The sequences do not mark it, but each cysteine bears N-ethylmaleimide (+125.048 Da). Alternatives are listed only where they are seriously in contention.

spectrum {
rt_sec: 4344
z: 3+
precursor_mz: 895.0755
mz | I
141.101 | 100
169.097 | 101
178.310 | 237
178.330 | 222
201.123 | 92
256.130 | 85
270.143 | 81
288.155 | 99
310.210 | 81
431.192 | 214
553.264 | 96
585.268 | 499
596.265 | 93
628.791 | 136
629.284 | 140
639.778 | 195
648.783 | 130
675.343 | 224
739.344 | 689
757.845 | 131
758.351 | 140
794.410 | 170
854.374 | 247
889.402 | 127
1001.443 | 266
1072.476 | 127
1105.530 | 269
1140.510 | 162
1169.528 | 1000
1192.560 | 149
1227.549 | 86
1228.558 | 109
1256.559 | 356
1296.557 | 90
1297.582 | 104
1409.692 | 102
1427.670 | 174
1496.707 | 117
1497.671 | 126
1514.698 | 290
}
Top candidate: ASGAMGSHGPSSLSSLSPAFDPFM(+15.99)NSK, probability 90%
Modifications: oxidation on M24; Formula: C114H175N31O40S2; Intensity explained: 80%; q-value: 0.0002; Precursor neutral mass: 2682.205 Da
Annotation: 141.101 int PA-CO | 169.097 int PA | 201.123 int SL | 256.130 int SPA | 270.143 int SSL-H2O | 288.155 int SSL | 431.192 int PAFD | 585.268 y10²⁺ | 628.791 y11²⁺ | 648.783 b15-H2O²⁺ | 675.343 y6-CH4SO | 739.344 y6 | 757.845 b17²⁺ | 758.351 b17²⁺ 13C | 854.374 y7 | 889.402 p-NH3³⁺ | 1001.443 y8 | 1072.476 y9 | 1105.530 y10-CH4SO | 1140.510 b13 | 1169.528 y10 | 1192.560 y11-CH4SO | 1227.549 b14 | 1228.558 b14 13C | 1256.559 y11 | 1296.557 b15-H2O | 1297.582 y26-H2O²⁺ | 1427.670 b16 | 1514.698 b17

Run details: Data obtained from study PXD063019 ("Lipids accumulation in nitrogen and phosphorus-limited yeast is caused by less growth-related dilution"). The study covers Yarrowia lipolytica and Rhodotorula toruloides. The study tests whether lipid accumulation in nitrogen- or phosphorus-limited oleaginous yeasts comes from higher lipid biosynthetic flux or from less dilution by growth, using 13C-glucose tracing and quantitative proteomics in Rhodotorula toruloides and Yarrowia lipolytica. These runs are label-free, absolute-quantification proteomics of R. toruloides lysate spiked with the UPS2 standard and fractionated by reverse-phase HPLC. Sample conditions: strain: IFO0880; material: cells; method: label-free data-dependent acquisition, Orbitrap Fusion Lumos. enzyme=trypsin. Fragmentation used: HCD.